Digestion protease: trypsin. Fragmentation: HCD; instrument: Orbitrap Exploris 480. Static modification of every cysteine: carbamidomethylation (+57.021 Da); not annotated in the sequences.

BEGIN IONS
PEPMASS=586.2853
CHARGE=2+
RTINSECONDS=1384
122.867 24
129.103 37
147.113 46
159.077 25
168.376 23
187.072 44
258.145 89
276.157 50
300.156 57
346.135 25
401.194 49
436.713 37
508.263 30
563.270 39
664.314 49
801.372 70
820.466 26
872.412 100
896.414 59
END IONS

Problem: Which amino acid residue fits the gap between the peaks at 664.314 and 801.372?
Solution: The difference is 137.058, which corresponds to histidine (H), residue mass 137.059.

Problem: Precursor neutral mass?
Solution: In daltons, 1170.556, from (m/z − 1.00728) × 2.

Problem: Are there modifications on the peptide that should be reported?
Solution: None to report.

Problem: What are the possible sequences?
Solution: DALAHTATDEK (almost certain)

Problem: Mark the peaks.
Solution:
y1	147.113
y2	276.157
y5	563.270
y6	664.314
y7	801.372
y7(2+)	401.194
y8	872.412
y8(2+)	436.713
b2	187.072
b3	300.156
b9	896.414
y1-H2O	129.103
y2-H2O	258.145
a2	159.077

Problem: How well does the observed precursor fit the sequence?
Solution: Against the calculated m/z of 586.2831, the error is +3.7 ppm.

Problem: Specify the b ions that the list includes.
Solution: b2, b3 and b9.